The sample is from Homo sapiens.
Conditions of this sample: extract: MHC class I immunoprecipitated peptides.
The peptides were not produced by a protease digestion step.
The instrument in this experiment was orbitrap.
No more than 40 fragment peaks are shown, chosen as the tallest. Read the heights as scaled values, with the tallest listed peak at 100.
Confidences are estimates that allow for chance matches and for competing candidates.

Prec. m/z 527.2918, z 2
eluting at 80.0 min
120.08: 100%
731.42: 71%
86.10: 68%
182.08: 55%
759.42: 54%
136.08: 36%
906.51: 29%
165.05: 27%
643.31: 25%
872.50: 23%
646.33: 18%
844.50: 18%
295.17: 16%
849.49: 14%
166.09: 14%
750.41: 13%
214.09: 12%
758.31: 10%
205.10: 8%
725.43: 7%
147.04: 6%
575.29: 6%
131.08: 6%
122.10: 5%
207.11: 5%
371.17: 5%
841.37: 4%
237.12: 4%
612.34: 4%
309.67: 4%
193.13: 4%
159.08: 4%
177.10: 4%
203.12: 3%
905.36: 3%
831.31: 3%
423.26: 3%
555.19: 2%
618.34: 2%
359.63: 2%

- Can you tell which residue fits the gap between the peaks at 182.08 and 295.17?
  They sit 113.09 apart, and that matches leucine or isoleucine (L/I) (residue mass 113.08).

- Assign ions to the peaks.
  182.08 is y1, 295.17 is y2, 750.41 is y6, 849.49 is y7, 906.51 is y8, 205.10 is b2, 575.29 is b5, 646.33 is b6, 759.42 is b7, 872.50 is b8, 177.10 is a2, 618.34 is a6, 731.42 is a7, 844.50 is a8, 86.10 is imm L/I, 120.08 is imm F, 136.08 is imm Y

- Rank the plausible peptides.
  FGVDRAILY
Match probability: 0.99

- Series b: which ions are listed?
  b2, b5, b6, b7 and b8.

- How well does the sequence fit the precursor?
  Compared with the calculated m/z (527.2900), the error amounts to +3.4 ppm.